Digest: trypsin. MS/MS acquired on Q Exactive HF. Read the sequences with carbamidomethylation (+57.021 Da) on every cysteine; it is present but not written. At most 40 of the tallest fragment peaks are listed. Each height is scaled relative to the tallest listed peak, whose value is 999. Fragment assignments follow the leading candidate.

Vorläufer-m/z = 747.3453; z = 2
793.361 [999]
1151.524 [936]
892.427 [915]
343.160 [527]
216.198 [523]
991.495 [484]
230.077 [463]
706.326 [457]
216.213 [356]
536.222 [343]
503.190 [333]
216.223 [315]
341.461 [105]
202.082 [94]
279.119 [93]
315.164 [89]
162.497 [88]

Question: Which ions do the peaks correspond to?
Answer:
- 536.22: y5
- 706.33: y7 +GI
- 793.36: y8 +S
- 892.43: y9 +V
- 991.50: y10 +V
- 1151.52: y11 +C
- 230.08: b2 +ND
- 343.16: b3 +I
- 503.19: b4 +C
- 202.08: a2
- 315.16: a3

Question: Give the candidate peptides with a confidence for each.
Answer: NDICVVSGIGCSGR
Match probability: 99%
Next best: nothing close

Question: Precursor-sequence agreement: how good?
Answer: Compared with the calculated m/z (747.3454), the error amounts to -0.1 ppm.